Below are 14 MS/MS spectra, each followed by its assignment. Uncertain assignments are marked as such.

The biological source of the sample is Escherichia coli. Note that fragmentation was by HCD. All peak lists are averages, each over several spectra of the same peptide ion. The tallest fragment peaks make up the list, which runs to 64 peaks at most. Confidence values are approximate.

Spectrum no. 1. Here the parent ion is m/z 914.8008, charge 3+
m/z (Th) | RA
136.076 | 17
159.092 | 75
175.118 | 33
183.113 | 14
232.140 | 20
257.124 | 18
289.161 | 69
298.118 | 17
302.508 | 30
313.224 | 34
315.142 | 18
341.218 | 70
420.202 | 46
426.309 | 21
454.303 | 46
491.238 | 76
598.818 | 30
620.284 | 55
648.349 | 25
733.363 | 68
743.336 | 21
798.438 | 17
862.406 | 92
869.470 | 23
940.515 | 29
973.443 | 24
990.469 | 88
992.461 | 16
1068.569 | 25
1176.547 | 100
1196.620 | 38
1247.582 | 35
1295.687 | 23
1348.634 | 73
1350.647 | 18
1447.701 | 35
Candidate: IGGLISEQAAQQVVTAWQELEAMGGR
Est. probability: 99%
Mods: none
Stretches of unproven order: I1-L4, S6-Q8
Peak annotations: 159.092 W immonium | 175.118 y1+ | 232.140 y2+ | 257.124 QQ internal | 289.161 y3+ | 313.224 a4+ | 315.142 WQ internal | 341.218 b4+ | 420.202 y4+ | 426.309 a5+ | 454.303 b5+ | 491.238 y5+ | 620.284 y6+ | 733.363 y7+ | 798.438 b8+ | 862.406 y8+ | 869.470 b9+ | 940.515 b10+ | 973.443 y9-NH3+ | 990.469 y9+ | 1068.569 b11+ | 1176.547 y10+ | 1196.620 b12+ | 1247.582 y11+ | 1295.687 b13+ | 1348.634 y12+ | 1447.701 y13+

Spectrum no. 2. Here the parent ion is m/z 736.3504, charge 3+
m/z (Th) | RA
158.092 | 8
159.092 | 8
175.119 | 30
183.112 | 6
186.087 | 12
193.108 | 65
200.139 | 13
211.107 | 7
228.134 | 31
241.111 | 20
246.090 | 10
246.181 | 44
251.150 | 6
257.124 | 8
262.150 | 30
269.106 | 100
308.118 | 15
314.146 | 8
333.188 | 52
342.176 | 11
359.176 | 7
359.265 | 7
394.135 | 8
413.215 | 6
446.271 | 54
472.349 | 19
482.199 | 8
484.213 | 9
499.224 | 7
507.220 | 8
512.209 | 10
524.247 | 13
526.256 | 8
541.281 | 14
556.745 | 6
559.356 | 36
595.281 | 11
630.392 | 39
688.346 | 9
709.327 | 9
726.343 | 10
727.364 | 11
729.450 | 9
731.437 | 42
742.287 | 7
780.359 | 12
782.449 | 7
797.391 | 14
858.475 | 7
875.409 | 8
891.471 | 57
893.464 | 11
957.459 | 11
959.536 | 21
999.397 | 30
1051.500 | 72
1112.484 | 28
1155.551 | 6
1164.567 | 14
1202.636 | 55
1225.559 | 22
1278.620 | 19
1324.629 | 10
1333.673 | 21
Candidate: INNAGAANAMN[+0.9840]LC[+57.0215]C[+57.0215]TALLASR
Est. probability: 80%
Not ruled out: INNAGAAN[+0.9840]AMNLC[+57.0215]C[+57.0215]TALLASR (20%)
Organism: Escherichia coli
Peak annotations for the leading candidate: 158.092 y1-NH3+ | 175.119 y1+ | 186.087 NA internal | 200.139 a2+ | 211.107 b2-NH3+ | 228.134 b2+ | 257.124 AAN internal | 262.150 y2+ | 314.146 NAGA internal | 333.188 y3+ | 342.176 b3+ | 413.215 b4+ | 446.271 y4+ | 524.247 b6-NH3+ | 526.256 y9++ | 559.356 y5+ | 595.281 b7-NH3+ | 630.392 y6+ | 709.327 b8-NH3+ | 731.437 y7+ | 780.359 b9-NH3+ | 797.391 b9+ | 891.471 y8+ | 1051.500 y9+

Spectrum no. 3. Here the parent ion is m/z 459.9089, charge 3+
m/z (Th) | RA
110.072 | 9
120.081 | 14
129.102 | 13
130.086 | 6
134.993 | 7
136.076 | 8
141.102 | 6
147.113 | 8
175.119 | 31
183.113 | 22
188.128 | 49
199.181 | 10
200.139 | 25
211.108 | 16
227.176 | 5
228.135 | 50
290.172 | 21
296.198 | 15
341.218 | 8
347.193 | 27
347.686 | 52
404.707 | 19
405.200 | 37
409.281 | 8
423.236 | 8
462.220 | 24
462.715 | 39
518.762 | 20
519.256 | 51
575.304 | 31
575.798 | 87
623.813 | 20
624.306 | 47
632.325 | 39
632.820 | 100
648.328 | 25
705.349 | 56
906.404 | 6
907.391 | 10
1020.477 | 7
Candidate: INLLDDN[+0.9840]RFTR
Est. probability: 99%
Mods: deamidation on N7
Stretches of unproven order: F9-T10
Peak annotations: 120.081 F immonium | 175.119 y1+ | 199.181 LL-CO internal | 200.139 a2+ | 211.108 b2-NH3+ | 227.176 LL internal | 228.135 b2+ | 290.172 y4++ | 341.218 b3+ | 347.686 y5++ | 405.200 y6++ | 423.236 y3+ | 462.715 y7++ | 519.256 y8++ | 575.798 y9++ | 623.813 y10-H2O++ | 624.306 y10-NH3++ | 632.820 y10++ | 906.404 y7-H2O+ | 907.391 y7-NH3+ | 1020.477 y8-NH3+

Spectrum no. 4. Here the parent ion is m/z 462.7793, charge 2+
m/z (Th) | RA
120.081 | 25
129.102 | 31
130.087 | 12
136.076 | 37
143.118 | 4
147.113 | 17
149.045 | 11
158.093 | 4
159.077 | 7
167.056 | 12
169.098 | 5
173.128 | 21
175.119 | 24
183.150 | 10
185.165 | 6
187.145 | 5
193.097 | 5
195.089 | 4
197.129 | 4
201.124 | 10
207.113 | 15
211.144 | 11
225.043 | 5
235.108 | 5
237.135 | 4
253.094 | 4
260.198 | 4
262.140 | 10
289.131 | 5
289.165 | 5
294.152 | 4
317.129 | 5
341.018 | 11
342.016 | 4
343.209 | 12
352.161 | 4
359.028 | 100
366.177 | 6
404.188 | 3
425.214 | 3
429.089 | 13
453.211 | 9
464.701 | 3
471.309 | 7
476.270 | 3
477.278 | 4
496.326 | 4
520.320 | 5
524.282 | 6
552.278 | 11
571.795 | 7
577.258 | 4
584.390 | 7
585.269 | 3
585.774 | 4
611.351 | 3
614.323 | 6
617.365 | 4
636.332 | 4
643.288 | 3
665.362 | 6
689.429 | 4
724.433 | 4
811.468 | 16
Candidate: ISLDHVLK
Est. probability: 99%
Mods: none
Stretches of unproven order: H5-V6
Peak annotations: 129.102 y1-H2O+ | 130.087 y1-NH3+ | 147.113 y1+ | 173.128 a2+ | 201.124 b2+ | 260.198 y2+ | 496.326 y4+ | 611.351 y5+ | 665.362 b6+ | 724.433 y6+ | 811.468 y7+

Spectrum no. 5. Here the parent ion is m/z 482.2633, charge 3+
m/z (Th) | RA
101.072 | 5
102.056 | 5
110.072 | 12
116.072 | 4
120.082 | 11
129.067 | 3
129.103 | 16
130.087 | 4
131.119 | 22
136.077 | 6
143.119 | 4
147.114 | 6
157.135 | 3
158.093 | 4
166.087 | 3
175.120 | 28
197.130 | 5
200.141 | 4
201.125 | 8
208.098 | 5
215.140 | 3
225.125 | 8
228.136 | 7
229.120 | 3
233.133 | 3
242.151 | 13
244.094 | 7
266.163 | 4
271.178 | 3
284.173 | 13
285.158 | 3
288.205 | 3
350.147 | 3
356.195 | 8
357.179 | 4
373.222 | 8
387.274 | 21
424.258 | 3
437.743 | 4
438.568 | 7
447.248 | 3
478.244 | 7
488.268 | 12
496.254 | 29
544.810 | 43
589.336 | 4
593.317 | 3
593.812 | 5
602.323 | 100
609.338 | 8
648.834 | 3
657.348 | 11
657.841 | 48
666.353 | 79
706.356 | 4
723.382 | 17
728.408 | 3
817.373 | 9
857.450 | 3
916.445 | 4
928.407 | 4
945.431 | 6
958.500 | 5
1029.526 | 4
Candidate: IQDLTERSDVLR
Est. probability: 99%
Mods: none
Organism: Escherichia coli
Stretches of unproven order: S8-D9
Peak annotations: 101.072 Q immonium | 102.056 E immonium | 158.093 y1-NH3+ | 175.120 y1+ | 197.130 LT-H2O internal | 201.125 DL-CO internal | 215.140 LT internal | 225.125 b2-NH3+ | 229.120 DL internal | 242.151 b2+ | 244.094 QD internal | 271.178 y2-NH3+ | 288.205 y2+ | 357.179 b3+ | 373.222 y6++ | 387.274 y3+ | 437.743 y7++ | 488.268 y8++ | 544.810 y9++ | 589.336 y5+ | 593.317 y10-H2O++ | 593.812 y10-NH3++ | 602.323 y10++ | 657.348 y11-H2O++ | 657.841 y11-NH3++ | 666.353 y11++ | 728.408 y6-NH3+ | 857.450 y7-NH3+ | 958.500 y8-NH3+

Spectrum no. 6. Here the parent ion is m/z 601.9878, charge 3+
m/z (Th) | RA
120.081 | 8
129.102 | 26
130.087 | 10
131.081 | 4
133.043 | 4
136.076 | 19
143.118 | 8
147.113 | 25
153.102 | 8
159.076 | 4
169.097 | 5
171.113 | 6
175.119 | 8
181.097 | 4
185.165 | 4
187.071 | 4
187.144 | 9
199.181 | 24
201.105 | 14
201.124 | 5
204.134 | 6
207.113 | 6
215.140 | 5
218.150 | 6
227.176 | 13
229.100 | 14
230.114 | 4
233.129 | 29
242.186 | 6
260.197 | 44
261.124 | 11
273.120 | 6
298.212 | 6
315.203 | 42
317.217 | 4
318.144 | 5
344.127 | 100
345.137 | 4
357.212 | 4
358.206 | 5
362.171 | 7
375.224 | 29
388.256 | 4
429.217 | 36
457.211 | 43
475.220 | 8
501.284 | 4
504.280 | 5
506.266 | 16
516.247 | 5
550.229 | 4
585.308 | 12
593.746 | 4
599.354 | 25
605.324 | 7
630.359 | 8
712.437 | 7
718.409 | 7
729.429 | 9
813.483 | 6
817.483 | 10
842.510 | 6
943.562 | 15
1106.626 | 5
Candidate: IIAYTQDGETLVGQPAK
Est. probability: 99%
Mods: none
Organism: Escherichia coli
Stretches of unproven order: Y4-E9, V12-Q14
Peak annotations: 129.102 y1-H2O+ | 130.087 y1-NH3+ | 136.076 Y immonium | 147.113 y1+ | 199.181 a2+ | 201.124 y2-NH3+ | 218.150 y2+ | 227.176 b2+ | 298.212 b3+ | 315.203 y3+ | 345.137 TQD internal | 599.354 y6+ | 712.437 y7+ | 813.483 y8+

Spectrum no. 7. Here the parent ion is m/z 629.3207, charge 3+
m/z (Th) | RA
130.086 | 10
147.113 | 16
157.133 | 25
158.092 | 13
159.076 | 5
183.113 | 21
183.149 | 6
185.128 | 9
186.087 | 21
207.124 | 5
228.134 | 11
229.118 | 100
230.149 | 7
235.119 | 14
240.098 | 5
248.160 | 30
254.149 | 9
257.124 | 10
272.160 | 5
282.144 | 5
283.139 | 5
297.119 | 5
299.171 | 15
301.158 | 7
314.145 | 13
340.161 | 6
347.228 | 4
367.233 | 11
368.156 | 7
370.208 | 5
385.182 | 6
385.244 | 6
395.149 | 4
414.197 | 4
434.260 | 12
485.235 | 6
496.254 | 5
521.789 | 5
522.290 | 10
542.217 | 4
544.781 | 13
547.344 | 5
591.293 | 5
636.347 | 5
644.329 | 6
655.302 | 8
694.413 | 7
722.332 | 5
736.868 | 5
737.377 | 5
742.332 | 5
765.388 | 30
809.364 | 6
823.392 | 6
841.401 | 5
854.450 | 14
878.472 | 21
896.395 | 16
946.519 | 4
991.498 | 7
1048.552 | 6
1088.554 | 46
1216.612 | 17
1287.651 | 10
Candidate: IDAIN[+0.9840]AAGAPHC[+57.0215]FLSVTK
Est. probability: 99%
Mods: deamidation on N5 and carbamidomethylation on C12
Organism: Escherichia coli
Stretches of unproven order: I1-D2, A3-A6, G8-A9
Peak annotations: 130.086 y1-NH3+ | 147.113 y1+ | 157.133 AI-CO internal | 185.128 AI internal | 207.124 PH-CO internal | 229.118 b2+ | 230.149 y2-H2O+ | 235.119 PH internal | 248.160 y2+ | 272.160 a3+ | 282.144 b3-H2O+ | 347.228 y3+ | 395.149 PHC[+57.0215] internal | 434.260 y4+ | 496.254 y8++ | 542.217 PHC[+57.0215]F internal | 544.781 y9++ | 547.344 y5+ | 644.329 y12++ | 655.302 PHC[+57.0215]FL internal | 694.413 y6+ | 742.332 PHC[+57.0215]FLS internal | 854.450 y7+ | 991.498 y8+ | 1088.554 y9+ | 1216.612 y11+ | 1287.651 y12+

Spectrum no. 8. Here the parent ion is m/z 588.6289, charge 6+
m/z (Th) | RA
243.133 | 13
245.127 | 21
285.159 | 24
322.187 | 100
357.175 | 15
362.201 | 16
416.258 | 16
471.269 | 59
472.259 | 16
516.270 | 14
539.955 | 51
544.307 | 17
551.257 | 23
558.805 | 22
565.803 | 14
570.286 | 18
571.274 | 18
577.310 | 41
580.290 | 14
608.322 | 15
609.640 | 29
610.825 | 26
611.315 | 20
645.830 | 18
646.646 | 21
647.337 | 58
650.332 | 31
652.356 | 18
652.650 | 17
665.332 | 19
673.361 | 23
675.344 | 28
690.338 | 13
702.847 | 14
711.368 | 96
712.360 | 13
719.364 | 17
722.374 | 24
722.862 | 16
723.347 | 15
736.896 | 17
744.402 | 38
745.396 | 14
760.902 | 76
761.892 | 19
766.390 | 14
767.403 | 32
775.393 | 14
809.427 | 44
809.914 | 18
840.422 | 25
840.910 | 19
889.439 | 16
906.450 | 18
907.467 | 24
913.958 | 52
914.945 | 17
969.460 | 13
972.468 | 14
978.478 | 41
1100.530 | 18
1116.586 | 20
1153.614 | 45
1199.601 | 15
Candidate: IAMAWRAGC[+57.0215]RVAN[+0.9840]LEFNQFHPTALYHPQAR
Est. probability: 85%
Not ruled out: another sequence or form (15%)
Mods: carbamidomethylation on C9 and deamidation on N13
Organism: Escherichia coli
Stretches of unproven order: I1-N13, N17-Q18, P21-Y25, P27-R30
Peak annotations: 471.269 y4+ | 577.310 y10++ | 608.322 y5+ | 609.640 y15+++ | 645.830 y11++ | 652.650 y16+++ | 690.338 y17+++ | 711.368 b6-H2O+ | 712.360 b6-NH3+ | 719.364 y12++ | 840.422 y14++ | 840.910 y14++ M+1 | 913.958 y15++ | 969.460 y16-H2O++ | 972.468 b17-H2O++ | 978.478 y16++ | 1153.614 y10+

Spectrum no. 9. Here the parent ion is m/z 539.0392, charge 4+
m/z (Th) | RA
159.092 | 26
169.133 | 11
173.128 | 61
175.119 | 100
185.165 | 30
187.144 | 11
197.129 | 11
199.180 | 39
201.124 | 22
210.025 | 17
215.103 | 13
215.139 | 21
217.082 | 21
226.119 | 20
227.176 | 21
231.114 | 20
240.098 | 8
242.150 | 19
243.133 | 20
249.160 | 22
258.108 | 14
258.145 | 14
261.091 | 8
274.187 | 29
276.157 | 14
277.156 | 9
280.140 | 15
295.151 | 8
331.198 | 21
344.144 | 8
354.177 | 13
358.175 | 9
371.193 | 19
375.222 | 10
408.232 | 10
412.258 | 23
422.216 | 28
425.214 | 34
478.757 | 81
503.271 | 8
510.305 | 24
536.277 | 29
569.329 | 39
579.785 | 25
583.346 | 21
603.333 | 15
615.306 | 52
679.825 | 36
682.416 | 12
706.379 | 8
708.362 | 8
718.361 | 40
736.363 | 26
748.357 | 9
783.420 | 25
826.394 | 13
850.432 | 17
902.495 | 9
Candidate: IVIQEVLEASDIPYRHDR
Est. probability: 99%
Mods: none
Organism: Escherichia coli
Stretches of unproven order: I1-Q4, P13-D17
Peak annotations: 175.119 y1+ | 185.165 a2+ | 371.193 IQE internal | 422.216 y6++ | 478.757 y7++ | 536.277 y8++ | 579.785 y9++ | 583.346 b5+ | 615.306 y10++ | 679.825 y11++ | 682.416 b6+ | 736.363 y12++ | 826.394 y6-NH3+ | 850.432 y14++

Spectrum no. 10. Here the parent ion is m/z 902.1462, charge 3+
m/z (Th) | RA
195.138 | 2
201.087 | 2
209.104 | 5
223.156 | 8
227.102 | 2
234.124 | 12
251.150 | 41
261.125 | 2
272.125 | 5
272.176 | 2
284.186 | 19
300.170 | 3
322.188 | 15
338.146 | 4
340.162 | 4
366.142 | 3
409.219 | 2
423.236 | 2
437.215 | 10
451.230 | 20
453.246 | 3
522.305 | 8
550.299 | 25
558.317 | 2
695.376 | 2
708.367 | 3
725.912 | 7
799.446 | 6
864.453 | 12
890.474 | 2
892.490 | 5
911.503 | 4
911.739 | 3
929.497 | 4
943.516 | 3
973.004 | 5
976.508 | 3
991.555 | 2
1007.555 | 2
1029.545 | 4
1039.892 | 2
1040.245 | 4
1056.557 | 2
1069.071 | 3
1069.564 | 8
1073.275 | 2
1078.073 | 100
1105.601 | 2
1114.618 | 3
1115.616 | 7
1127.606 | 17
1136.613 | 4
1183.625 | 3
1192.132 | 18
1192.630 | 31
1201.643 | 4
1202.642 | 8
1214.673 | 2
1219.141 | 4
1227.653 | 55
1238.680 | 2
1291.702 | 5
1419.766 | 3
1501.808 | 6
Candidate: IHAEVPLSEMFGYATQLRSLTKGR
Est. probability: 90%
Mods: none
Organism: Escherichia coli
Stretches of unproven order: S8-E9, G12-R24
Peak annotations: 201.087 AE internal | 209.104 HA internal | 223.156 a2+ | 251.150 b2+ | 322.188 b3+ | 338.146 HAE internal | 423.236 a4+ | 437.215 HAEV internal | 451.230 b4+ | 522.305 a5+ | 550.299 b5+ | 725.912 y13++ | 799.446 y14++ | 864.453 y23+++ | 973.004 y17++ | 976.508 b9+ | 1029.545 y18++ | 1069.071 y19-H2O++ | 1069.564 y19-NH3++ | 1078.073 y19++ | 1127.606 y20++ | 1183.625 y21-NH3++ | 1192.132 y21++ | 1192.630 y21++ M+1 | 1219.141 y22-NH3++ | 1227.653 y22++

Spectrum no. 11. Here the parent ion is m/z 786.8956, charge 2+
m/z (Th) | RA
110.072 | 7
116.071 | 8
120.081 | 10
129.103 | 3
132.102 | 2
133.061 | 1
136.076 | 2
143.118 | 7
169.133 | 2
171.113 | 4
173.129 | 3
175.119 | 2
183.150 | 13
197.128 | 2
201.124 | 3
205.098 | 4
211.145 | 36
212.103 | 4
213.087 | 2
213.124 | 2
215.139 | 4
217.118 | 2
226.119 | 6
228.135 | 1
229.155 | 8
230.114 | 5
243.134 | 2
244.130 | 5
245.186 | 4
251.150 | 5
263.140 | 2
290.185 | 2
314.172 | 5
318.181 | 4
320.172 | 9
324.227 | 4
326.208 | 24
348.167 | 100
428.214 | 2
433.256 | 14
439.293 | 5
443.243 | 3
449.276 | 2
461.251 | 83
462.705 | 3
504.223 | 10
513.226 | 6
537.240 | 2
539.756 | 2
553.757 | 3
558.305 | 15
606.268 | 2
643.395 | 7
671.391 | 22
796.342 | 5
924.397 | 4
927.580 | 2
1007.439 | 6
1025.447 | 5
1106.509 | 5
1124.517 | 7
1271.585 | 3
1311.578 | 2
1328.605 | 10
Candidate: IHNGDMQQTVFGIL
Est. probability: 99%
Mods: none
Organism: Escherichia coli
Stretches of unproven order: I1-H2, N3-D5, M6-Q7
Peak annotations: 110.072 H immonium | 120.081 F immonium | 132.102 y1+ | 245.186 y2+ | 251.150 b2+ | 318.181 FGI internal | 348.167 b3-NH3+ | 449.276 y4+ | 462.705 b8++ | 504.223 b9-H2O++ | 513.226 b9++ | 537.240 b5+ | 553.757 b10-H2O++ | 796.342 b7+ | 924.397 b8+ | 1007.439 b9-H2O+ | 1025.447 b9+ | 1106.509 b10-H2O+ | 1124.517 b10+ | 1271.585 b11+ | 1311.578 b12-NH3+ | 1328.605 b12+

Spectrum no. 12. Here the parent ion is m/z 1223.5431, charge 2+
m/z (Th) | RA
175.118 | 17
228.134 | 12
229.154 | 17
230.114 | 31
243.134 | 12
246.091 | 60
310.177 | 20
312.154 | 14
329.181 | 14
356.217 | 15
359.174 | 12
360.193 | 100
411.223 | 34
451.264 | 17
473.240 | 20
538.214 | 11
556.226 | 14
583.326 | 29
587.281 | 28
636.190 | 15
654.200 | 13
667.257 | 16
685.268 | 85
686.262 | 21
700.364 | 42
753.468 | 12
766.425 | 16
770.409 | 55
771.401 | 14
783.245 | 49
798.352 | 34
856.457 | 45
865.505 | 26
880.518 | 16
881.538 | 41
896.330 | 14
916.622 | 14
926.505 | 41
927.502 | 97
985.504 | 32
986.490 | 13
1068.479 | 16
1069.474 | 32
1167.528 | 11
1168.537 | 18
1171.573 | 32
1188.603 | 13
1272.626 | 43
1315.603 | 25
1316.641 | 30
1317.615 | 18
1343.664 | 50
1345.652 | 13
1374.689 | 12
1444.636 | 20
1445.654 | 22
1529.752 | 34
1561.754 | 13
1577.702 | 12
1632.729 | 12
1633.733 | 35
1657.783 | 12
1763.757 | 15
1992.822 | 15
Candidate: IDLLDDEGMEFVN[+0.9840]EQMDIYR
Est. probability: 90%
Mods: deamidation on N13
Stretches of unproven order: I1-E7, G8-M9, N13-D17, I18-Y19
Peak annotations: 175.118 y1+ | 451.264 y3+ | 1069.474 y8+ | 1168.537 y9+ | 1315.603 y10+ | 1444.636 y11+ | 1445.654 y11+ M+1 | 1632.729 y13+

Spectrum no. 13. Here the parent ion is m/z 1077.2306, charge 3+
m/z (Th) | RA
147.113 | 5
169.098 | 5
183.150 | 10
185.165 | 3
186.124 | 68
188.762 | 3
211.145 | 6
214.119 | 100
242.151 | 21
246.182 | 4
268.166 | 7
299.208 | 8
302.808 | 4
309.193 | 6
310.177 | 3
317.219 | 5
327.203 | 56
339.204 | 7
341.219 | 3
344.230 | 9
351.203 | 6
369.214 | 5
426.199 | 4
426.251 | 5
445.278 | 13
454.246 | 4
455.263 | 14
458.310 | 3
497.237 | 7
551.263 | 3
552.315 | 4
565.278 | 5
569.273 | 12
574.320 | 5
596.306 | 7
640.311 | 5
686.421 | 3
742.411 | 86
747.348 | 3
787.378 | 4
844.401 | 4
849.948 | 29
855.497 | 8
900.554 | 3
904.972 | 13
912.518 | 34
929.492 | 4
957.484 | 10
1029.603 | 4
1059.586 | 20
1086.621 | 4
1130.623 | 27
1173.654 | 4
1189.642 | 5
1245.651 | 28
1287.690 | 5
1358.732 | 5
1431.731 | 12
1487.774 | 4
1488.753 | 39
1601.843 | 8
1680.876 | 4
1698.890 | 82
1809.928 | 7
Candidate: IVILPHQDLC[+57.0215]PDGAVLEAN[+0.9840]SGETILDVALR
Est. probability: 90%
Mods: carbamidomethylation on C10 and deamidation on N19
Stretches of unproven order: I1-L9, P11-V15, E17-N19, G21-E22, T23-I24, L25-D26, V27-R30
Peak annotations: 185.165 a2+ | 458.310 y4+ | 686.421 y6+ | 900.554 y8+ | 1029.603 b9+ | 1086.621 y10+ | 1173.654 y11+ | 1189.642 b10+ | 1488.753 y14+ | 1601.843 y15+

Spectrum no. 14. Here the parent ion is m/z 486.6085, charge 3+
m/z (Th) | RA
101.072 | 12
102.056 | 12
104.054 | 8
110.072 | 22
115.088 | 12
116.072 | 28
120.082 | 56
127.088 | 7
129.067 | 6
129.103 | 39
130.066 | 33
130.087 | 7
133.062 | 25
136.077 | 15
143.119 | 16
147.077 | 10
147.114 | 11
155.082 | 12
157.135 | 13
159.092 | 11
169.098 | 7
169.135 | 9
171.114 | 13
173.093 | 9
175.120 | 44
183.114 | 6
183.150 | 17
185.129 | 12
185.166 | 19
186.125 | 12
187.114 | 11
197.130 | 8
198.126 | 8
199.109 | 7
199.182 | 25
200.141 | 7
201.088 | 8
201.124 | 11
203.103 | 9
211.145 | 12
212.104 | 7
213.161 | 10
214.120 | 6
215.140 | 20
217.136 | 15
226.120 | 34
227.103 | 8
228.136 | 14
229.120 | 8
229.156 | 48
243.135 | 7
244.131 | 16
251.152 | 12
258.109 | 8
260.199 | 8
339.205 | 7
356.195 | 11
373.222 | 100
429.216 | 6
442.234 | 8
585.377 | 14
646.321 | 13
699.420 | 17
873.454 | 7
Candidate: IAEQFGLNVLPTR
Est. probability: 99%
Mods: none
Organism: Escherichia coli
Stretches of unproven order: I1-A2, E3-Q4, F5-G6, V9-L10, P11-T12
Peak annotations: 101.072 Q immonium | 102.056 E immonium | 120.082 F immonium | 157.135 a2+ | 175.120 y1+ | 185.129 b2+ | 187.114 y3++ | 356.195 y3-NH3+ | 373.222 y3+ | 442.234 b4+ | 585.377 y5+ | 646.321 b6+ | 699.420 y6+ | 873.454 b8+